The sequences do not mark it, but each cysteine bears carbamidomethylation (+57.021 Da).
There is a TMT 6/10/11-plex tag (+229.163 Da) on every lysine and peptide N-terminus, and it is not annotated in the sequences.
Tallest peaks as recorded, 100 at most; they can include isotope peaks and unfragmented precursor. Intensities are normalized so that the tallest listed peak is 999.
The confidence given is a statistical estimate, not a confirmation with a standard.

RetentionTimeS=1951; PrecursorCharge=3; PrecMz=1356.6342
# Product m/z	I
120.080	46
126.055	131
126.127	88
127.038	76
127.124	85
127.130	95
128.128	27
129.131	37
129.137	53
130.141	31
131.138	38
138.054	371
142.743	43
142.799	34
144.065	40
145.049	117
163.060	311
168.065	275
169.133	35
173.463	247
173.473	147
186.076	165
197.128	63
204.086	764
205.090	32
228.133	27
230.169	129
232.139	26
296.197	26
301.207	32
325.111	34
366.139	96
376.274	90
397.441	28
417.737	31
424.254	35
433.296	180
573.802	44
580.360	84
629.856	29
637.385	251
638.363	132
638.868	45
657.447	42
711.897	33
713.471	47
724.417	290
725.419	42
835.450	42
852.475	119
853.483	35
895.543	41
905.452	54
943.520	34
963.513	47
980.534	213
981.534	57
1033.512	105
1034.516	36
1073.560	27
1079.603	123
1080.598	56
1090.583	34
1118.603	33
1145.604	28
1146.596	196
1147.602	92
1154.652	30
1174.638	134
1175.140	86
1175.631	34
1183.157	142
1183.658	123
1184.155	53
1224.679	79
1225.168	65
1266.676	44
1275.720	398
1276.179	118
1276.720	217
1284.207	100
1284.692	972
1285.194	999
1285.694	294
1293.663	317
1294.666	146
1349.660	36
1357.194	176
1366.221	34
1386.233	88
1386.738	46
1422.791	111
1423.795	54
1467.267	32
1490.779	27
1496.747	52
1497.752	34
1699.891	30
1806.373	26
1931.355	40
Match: AN(HexNAc2Hex8)WTQLFPVVQQSGFGK
How sure: fairly high
Formula: C169[13C]8H277N27[15N]2O78 | Mass error: -0.0 ppm | Bond coverage: 11 of 16 | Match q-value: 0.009 | From protein: Copper acquisition factor BIM1-like domain-containing protein (CTHT_0039950, G0S8Q3) | Location: 91-107 | Taxon: Chaetomium thermophilum | Observed mass: 4066.881 Da | Order taken from the database: N2-L6, P8-V9
Peak assignments:
| m/z | ion |
|---|---|
| 120.080 | imm. F |
| 126.127 | tag reporter |
| 127.124 | tag reporter |
| 127.130 | tag reporter |
| 128.128 | tag reporter |
| 129.131 | tag reporter |
| 129.137 | tag reporter |
| 130.141 | tag reporter |
| 131.138 | tag reporter |
| 138.054 | HexNAc fragment oxonium |
| 144.065 | HexNAc fragment oxonium |
| 168.065 | HexNAc-2H2O oxonium |
| 169.133 | internal-PV-CO |
| 186.076 | HexNAc-H2O oxonium |
| 197.128 | internal-PV |
| 204.086 | HexNAc oxonium |
| 205.090 | HexNAc oxonium 13C |
| 228.133 | internal-VQ |
| 230.169 | intact tag |
| 296.197 | internal-PVV |
| 301.207 | b(1) |
| 366.139 | HexHexNAc oxonium |
| 376.274 | y(1) |
| 417.737 | y(6)-H2O²⁺ |
| 424.254 | internal-PVVQ |
| 433.296 | y(2) |
| 580.360 | y(3) |
| 629.856 | y(10)-NH3²⁺ |
| 637.385 | y(4) |
| 638.363 | y(10)²⁺ |
| 638.868 | y(10)²⁺ 13C |
| 711.897 | y(11)²⁺ |
| 724.417 | y(5) |
| 725.419 | y(5) 13C |
| 835.450 | y(6)-NH3 |
| 852.475 | y(6) |
| 853.483 | y(6) 13C |
| 943.520 | b(6) |
| 963.513 | y(7)-NH3 |
| 980.534 | y(7) |
| 981.534 | y(7) 13C |
| 1073.560 | b(7)-NH3 |
| 1079.603 | y(8) |
| 1080.598 | y(8) 13C |
| 1090.583 | b(7) |
| 1183.157 | Y0²⁺ |
| 1183.658 | Y0²⁺ 13C |
| 1184.155 | Y0²⁺ 13C2 |
| 1275.720 | y(10) |
| 1276.720 | y(10) 13C |
| 1284.692 | Y1²⁺ |
| 1285.194 | Y1²⁺ 13C |
| 1285.694 | Y1²⁺ 13C2 |
| 1386.233 | Y2²⁺ |
| 1386.738 | Y2²⁺ 13C |
| 1422.791 | y(11) |
| 1423.795 | y(11) 13C |
| 1467.267 | Y3²⁺ |

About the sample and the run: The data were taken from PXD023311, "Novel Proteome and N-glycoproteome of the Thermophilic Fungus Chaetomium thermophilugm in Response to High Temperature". Sample origin: Thermochaetoides thermophila. The sample: strain: CGMCC 3.17990; material: mycelium; medium: CCM medium; time: 3 days growth; temperature: 30, 50 and 55 °C mixed in one TMT set; fraction: 14. Protein cleavage by trypsin. Tandem mass spectra were obtained on Q Exactive Plus by means of HCD fragmentation.